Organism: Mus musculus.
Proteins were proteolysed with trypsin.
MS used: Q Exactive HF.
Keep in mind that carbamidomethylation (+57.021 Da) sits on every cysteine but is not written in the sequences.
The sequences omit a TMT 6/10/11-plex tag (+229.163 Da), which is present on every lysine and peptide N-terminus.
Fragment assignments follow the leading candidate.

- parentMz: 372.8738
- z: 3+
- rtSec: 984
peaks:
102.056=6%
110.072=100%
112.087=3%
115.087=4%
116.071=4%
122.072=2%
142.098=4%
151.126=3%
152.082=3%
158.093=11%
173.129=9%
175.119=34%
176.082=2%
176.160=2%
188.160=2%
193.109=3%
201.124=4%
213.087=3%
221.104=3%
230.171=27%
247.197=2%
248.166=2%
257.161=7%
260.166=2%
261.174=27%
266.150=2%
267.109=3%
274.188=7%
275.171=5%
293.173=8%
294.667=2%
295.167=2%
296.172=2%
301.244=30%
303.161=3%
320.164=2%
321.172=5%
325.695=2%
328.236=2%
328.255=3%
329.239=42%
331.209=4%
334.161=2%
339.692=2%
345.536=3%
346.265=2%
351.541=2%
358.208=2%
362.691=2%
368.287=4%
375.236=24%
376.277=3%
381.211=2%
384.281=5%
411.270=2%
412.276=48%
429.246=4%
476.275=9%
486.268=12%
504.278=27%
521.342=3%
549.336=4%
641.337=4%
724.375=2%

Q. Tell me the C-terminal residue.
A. R, arginine.

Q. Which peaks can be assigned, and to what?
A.
ion	m/z
y1	175.119
y2	274.188
y3	375.236
y4	504.278
y5	641.337
y5^2+	321.172
b1	329.239
b2	476.275
y1-17	158.093
y2-17	257.161
y3-17	358.208
y4-18	486.268
y6-64	724.375
b2-64	412.276
b3-64	549.336
a1	301.244
precursor-64^3+	351.541
internal TV-28	173.129
internal TV	201.124
internal HE	267.109
Imm-E	102.056
Imm-H	110.072
Imm-R-17	112.087
cleaved tag	230.171

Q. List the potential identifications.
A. VM[Oxidation]HETVR (prob. 99%)

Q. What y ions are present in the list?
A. y1, y2, y3, y4 and y5.